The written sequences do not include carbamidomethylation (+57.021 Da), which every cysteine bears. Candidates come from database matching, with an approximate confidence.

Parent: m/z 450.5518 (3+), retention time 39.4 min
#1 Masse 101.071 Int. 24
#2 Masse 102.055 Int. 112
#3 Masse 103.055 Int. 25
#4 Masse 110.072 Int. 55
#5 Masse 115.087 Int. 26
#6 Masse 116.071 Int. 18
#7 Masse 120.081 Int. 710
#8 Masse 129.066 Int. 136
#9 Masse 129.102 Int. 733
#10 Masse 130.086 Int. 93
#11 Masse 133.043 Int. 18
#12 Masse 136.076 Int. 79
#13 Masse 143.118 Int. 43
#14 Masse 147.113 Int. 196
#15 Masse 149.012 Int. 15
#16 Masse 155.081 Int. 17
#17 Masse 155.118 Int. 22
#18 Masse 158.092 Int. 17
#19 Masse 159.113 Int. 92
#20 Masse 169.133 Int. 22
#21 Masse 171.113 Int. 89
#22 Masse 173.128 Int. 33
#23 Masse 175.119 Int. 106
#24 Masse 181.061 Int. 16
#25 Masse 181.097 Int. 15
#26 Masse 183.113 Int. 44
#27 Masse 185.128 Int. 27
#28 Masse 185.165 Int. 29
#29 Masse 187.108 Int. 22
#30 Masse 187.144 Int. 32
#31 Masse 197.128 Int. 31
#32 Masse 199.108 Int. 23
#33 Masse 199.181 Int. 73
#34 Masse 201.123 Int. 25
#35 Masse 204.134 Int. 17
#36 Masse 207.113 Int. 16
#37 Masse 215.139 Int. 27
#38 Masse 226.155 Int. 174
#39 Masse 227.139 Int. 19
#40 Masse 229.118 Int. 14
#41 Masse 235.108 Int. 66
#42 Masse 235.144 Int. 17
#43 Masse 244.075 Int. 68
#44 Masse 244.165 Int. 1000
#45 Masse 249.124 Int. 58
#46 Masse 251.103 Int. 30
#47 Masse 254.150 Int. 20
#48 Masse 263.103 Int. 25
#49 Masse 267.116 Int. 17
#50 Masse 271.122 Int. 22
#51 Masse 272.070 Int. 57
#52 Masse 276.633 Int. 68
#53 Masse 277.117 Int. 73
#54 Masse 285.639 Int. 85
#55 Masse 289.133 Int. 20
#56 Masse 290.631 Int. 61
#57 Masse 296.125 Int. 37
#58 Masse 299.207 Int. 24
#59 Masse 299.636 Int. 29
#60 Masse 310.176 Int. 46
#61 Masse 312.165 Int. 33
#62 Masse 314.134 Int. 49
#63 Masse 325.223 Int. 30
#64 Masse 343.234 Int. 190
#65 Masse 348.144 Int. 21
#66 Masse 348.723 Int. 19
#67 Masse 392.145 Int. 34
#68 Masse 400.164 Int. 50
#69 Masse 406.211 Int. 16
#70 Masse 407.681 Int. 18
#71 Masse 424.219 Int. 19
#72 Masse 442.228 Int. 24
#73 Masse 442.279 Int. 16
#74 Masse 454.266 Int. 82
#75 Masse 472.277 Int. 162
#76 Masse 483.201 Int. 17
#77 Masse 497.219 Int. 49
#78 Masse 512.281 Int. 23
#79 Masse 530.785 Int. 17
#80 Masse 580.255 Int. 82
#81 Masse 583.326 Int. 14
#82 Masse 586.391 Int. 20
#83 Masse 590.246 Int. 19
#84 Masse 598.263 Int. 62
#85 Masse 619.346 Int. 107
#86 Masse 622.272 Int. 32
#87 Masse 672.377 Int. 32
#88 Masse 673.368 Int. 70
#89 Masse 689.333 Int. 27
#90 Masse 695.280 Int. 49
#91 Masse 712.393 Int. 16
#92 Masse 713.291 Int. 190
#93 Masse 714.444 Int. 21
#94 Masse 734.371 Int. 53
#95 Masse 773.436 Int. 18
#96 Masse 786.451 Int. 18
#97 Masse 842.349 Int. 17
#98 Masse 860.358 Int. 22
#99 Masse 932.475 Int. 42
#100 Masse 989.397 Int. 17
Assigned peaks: y1 +K at 147.113; y2 +P at 244.165; y3 +V at 343.234; y4 +E at 472.277; y5 +F at 619.346; y5++ at 310.176; y6 +D at 734.371; y8 +PT at 932.475; y9++ +K at 530.785; y1-H2O at 129.102; y1-NH3 at 130.086; y2-H2O at 226.155; y2-NH3 at 227.139; y3-H2O at 325.223; y4-H2O at 454.266; b2-H2O at 272.070; b3-H2O at 400.164; b4-H2O at 497.219; b5-H2O at 598.263; b5-H2O++ at 299.636; b6-H2O at 713.291; b7-H2O at 860.358; b8-H2O at 989.397; a1 at 102.055; int VP-CO at 169.133; int PT-CO at 171.113; int PT-H2O at 181.097; int VP at 197.128; int PT at 199.108; int EV-CO at 201.123; int EV at 229.118; int DF-CO at 235.108; int FE-CO at 249.124; int DF at 263.103; int FE at 277.117; int CK at 289.133; int PTD-H2O at 296.125; int PTD at 314.134; int DFE at 392.145; int KPTD at 442.228; int PTDFE at 590.246; imm(F) at 120.081; imm(C(cam)) at 133.043
Possible identities:
* ECKPTDFEVPK, 0.99
Chemical formula: C59H92N14O20S | Theoretical neutral mass: 1348.6333 Da | Error: +0.2 ppm | Protein match: Nucleolar protein 9 (Nop9, Q8BMC4) | Position in protein: 241-251 | Observed mass: 1348.634 Da | Residues the ladder does not order: E1-C2, P4-T5

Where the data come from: The sample originates from Mus musculus. Experimental condition: strain: E14 mouse embryonic stem cells; material: cell lysate; genotype: stable expression of human PADI4; extract: cyclic peptide pull-down. Proteins were subjected to digestion with trypsin. Mass spectrometer Q Exactive, fragmentation HCD.